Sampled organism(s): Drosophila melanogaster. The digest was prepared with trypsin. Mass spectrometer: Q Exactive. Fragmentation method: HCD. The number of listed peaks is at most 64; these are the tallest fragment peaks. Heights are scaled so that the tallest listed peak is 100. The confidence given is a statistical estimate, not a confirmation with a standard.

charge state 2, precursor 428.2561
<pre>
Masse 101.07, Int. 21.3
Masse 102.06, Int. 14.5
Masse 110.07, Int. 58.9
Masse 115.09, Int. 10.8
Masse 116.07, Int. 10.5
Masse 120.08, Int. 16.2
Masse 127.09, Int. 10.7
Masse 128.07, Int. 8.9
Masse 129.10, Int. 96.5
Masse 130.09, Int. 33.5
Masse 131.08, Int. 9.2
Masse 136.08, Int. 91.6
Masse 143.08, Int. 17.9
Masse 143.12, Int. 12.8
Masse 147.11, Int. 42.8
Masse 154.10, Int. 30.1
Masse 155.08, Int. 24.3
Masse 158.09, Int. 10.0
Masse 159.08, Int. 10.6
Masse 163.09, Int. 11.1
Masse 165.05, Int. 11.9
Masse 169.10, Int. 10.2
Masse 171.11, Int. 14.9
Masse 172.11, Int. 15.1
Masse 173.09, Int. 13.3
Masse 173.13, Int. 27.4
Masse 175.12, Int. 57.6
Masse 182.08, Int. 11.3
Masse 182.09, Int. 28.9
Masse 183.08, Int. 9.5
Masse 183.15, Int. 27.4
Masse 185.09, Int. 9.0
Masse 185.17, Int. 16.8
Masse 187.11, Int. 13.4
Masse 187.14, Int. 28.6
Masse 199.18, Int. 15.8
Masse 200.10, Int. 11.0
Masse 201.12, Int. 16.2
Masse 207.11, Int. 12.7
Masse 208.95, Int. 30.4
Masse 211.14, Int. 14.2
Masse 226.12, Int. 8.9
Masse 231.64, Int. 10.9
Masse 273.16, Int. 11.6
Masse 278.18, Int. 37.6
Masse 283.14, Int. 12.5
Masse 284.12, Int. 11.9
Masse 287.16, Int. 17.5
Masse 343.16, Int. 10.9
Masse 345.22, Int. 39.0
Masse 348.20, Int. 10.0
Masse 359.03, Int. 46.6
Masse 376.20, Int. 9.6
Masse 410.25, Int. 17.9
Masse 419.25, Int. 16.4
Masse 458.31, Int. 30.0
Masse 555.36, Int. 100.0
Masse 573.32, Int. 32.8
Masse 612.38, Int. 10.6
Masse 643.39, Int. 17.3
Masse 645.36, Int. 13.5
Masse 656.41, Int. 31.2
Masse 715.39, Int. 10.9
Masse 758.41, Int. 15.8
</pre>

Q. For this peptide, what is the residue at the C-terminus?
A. Arginine, i.e. R.

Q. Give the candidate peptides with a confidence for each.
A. QATPIAVR, confident

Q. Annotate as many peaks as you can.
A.
a1: 101.07
y1-17: 158.09
a2: 172.11
y1: 175.12
b2-18: 182.09
b2-17: 183.08
b2: 200.10
y5^2: 278.18
b3-18: 283.14
b3-17: 284.12
y3: 345.22
precursor-18^2: 419.25
y4: 458.31
y5: 555.36
y6: 656.41

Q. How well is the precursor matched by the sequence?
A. theoretical_mz=428.2560; error=+0.3 ppm.

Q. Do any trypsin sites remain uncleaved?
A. None.